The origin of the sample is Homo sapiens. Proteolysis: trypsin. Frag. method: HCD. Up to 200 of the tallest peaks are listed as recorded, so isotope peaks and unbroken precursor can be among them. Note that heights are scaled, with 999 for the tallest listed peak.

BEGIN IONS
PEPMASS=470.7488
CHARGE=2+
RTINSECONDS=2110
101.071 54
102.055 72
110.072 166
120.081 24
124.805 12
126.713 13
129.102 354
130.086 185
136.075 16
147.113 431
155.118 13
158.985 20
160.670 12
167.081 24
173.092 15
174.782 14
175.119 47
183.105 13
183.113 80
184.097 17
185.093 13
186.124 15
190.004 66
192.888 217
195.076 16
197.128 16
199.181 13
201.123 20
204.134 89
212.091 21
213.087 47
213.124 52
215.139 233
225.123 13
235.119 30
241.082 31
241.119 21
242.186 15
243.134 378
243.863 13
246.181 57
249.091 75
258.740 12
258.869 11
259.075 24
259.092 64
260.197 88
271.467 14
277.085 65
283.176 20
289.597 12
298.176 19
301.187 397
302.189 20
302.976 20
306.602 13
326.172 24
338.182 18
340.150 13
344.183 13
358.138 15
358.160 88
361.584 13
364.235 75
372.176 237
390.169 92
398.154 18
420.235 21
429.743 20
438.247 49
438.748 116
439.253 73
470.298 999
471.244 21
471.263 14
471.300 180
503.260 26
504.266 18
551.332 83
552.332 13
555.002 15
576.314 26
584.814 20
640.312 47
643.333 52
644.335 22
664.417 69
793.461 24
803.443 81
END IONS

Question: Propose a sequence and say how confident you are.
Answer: M[+15.9949]EILHPGK
Estimated confidence: 0.99
Other contenders: none found

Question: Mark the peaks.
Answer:
m/z 102.055: immonium E
m/z 110.072: immonium H
m/z 129.102: y(1)-H2O
m/z 130.086: y(1)-NH3
m/z 147.113: y(1)
m/z 186.124: y(2)-H2O
m/z 204.134: y(2)
m/z 213.087: b(2)-CH4SO
m/z 249.091: a(2)
m/z 259.075: b(2)-H2O
m/z 277.085: b(2)
m/z 283.176: y(3)-H2O
m/z 301.187: y(3)
m/z 302.189: y(3) M+1
m/z 326.172: b(3)-CH4SO
m/z 364.235: internal ILH
m/z 390.169: b(3)
m/z 420.235: y(4)-H2O
m/z 438.247: y(4)
m/z 438.748: precursor-CH4SO²⁺
m/z 439.253: b(4)-CH4SO
m/z 503.260: b(4)
m/z 504.266: b(4) M+1
m/z 551.332: y(5)
m/z 552.332: y(5) M+1
m/z 576.314: b(5)-CH4SO
m/z 640.312: b(5)
m/z 664.417: y(6)
m/z 793.461: y(7)

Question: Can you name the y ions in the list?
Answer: y1, y2, y3, y4, y5, y6 and y7.

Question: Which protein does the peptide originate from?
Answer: Complement component C6 (C6, P13671), residues 924 to 931.

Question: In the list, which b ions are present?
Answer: b2, b3, b4 and b5.